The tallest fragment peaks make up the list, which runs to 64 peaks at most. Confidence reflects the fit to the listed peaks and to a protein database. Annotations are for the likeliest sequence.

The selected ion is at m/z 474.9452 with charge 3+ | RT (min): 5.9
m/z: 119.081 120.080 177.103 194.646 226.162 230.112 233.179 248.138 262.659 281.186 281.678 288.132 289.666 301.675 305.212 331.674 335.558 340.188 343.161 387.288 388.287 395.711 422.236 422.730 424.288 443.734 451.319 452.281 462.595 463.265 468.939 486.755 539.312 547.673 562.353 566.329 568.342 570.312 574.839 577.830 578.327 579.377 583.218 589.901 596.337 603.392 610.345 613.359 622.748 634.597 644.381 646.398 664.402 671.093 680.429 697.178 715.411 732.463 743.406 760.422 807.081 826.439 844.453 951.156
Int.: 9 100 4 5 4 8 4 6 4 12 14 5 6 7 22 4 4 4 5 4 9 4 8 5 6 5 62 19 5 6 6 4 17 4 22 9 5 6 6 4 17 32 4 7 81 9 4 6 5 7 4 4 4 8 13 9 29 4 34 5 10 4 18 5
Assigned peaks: imm F 120.080 | y(1)++ 226.162 | int TQ 230.112 | y(2)-NH3++ 281.678 | tag ion 305.212 | a(1) 424.288 | y(1) 451.319 | b(1) 452.281 | p-H2O+++ 468.939 | b(2) 539.312 | y(2)-NH3 562.353 | a(3) 568.342 | b(3)-H2O 578.327 | y(2) 579.377 | b(3) 596.337 | y(3) 680.429 | a(4) 715.411 | b(4) 743.406 | b(5)-H2O 826.439 | b(5) 844.453
Possible peptides:
1. [TMTpro]-FSGFTQK[TMTpro] (99%)
Mods: a TMTpro tag on the N-terminus and a TMTpro tag on K7
Elemental formula: C54[13C]14H105N11[15N]4O17
Calculated monoisotopic mass: 1421.8164 Da
Precursor error: -1.8 ppm
Matched intensity: 67%
Protein match: Cytochrome c oxidase subunit 7A2-like, mitochondrial (COX7A2L, O14548)
Residues: 5-11
Observed mass: 1421.814 Da
Stretches of unproven order: none

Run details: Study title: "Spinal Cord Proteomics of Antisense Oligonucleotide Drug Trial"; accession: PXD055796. The sample was prepared from Homo sapiens. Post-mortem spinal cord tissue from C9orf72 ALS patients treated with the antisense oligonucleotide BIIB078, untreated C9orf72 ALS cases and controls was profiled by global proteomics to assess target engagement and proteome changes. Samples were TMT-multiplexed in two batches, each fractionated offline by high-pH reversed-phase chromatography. Sample details: run type: fraction series; material: spinal cord tissue; extract: high-pH reversed-phase peptide fraction; fraction: 28. Protease: trypsin. Instrument = Orbitrap Astral; fragmentation = HCD.